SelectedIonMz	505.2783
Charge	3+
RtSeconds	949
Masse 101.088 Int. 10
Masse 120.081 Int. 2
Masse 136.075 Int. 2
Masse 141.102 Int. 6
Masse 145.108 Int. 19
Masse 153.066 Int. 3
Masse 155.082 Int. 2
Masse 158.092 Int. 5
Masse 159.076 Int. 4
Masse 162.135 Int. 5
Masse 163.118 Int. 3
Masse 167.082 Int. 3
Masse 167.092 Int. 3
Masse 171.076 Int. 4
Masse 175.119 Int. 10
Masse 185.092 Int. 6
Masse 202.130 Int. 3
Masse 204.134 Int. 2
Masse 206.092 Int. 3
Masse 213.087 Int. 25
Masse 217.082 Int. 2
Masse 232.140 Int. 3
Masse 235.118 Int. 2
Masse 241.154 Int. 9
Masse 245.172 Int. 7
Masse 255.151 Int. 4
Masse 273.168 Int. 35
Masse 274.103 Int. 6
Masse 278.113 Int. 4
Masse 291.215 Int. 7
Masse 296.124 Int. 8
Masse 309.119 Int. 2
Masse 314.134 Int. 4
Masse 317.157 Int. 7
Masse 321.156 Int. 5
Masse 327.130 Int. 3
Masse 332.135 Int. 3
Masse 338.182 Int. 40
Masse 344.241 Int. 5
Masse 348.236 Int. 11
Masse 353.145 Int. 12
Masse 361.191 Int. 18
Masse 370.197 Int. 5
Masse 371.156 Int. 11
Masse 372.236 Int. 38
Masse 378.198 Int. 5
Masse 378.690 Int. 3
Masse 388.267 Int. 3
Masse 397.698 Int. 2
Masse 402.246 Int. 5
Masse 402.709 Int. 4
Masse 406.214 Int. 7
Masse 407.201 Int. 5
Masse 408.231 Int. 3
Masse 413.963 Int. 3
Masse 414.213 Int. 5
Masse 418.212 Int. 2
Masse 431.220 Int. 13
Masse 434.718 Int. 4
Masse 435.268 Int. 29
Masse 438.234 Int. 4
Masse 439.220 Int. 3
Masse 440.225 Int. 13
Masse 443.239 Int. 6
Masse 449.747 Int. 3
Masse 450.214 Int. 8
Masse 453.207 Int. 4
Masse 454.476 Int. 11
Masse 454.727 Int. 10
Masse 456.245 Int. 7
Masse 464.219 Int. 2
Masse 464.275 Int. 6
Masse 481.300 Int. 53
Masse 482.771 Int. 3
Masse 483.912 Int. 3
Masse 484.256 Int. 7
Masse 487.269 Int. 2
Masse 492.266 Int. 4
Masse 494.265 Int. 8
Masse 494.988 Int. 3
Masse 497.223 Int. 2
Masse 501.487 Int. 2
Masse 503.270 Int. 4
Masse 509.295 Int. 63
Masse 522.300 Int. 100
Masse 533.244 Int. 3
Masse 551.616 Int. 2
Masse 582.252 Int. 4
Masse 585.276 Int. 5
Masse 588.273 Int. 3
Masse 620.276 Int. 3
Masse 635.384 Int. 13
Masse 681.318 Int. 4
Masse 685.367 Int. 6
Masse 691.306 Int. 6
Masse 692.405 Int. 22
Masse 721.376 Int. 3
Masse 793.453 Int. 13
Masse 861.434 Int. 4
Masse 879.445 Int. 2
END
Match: no reliable match

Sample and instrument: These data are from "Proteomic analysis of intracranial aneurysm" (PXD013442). The sample comes from Homo sapiens. Recorded for this sample: material: brain vessel tissue; groups in itraq mix: control and three intracranial aneurysm subgroups (pooled). Digestion enzyme: trypsin. Spectra from LTQ Orbitrap, fragmentation method HCD.